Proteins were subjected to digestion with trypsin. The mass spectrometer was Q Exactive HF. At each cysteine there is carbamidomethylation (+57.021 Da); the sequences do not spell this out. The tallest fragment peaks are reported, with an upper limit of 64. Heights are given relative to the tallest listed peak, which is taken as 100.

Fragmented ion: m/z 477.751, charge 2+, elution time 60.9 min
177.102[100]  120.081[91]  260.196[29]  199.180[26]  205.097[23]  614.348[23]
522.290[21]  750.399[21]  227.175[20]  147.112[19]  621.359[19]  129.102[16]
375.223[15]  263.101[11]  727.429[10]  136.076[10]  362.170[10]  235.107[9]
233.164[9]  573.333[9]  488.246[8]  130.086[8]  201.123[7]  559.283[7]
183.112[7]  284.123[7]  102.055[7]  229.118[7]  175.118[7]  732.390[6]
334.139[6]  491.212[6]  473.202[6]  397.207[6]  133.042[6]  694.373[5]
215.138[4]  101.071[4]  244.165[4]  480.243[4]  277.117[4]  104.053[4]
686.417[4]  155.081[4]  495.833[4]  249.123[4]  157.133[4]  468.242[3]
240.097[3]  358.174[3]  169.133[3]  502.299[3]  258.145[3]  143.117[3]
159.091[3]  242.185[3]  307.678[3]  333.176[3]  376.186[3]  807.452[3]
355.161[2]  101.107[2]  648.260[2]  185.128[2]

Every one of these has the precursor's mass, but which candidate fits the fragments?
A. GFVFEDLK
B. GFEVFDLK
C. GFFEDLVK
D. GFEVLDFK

GFEVFDLK (B). Count of matched b and y ions: 5 for A, 8 for B, 3 for C and 6 for D.

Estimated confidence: firm, 99%
Fragment ions:
- y1+ +K, 147.112
- y2+ +L, 260.196
- y3+ +D, 375.223
- y4+ +F, 522.290
- y5+ +V, 621.359
- y6+ +E, 750.399
- b2+ +GF, 205.097
- b3+ +E, 334.139
- y1-H2O+, 129.102
- y1-NH3+, 130.086
- y2-H2O+, 242.185
- y6-H2O+, 732.390
- a2+, 177.102
- int(EV-CO), 201.123
- int(EV), 229.118
- int(FD-CO), 235.107
- int(FE-CO), 249.123
- int(FD), 263.101
- int(FE), 277.117
- int(FEV-H2O), 358.174
- int(VFD), 362.170
- int(FEV), 376.186
- int(EVFD), 491.212
- immonium K, 101.107
- immonium E, 102.055
- immonium F, 120.081